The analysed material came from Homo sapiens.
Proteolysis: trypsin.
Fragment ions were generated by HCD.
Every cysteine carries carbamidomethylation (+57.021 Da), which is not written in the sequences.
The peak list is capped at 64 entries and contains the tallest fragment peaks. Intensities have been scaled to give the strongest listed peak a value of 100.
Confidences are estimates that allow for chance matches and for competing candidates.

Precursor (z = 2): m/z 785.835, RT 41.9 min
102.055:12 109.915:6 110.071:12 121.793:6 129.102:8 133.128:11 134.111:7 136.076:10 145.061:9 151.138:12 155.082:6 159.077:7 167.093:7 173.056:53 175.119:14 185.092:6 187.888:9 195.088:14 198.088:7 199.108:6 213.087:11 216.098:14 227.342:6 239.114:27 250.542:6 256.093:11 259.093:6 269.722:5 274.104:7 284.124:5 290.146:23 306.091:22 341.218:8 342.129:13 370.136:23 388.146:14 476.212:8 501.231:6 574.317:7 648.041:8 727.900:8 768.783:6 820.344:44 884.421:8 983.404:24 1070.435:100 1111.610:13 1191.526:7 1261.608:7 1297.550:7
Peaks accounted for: 102.055 imm E, 136.076 imm Y, 145.061 a1, 173.056 b1, 175.119 y1, 198.088 TN-18 internal, 216.098 TN internal, 256.093 b2-18, 274.104 b2, 290.146 y2, 370.136 b3-18, 388.146 b3, 476.212 y4, 501.231 b4, 820.344 y7, 983.404 y8, 1070.435 y9
Assignment: [Carbamyl]-ETNISYSQEADDR
Reliability: high
Lower-ranked matches: none
Modified residues: carbamylation on the N-terminus
Cleavages seen: 9 of 12
Protein: Alkyldihydroxyacetonephosphate synthase, peroxisomal (AGPS, O00116)
Protein positions: 170-182
Neutral mass: 1569.655 Da
Order not shown by the fragments: S7-E9, A10-D11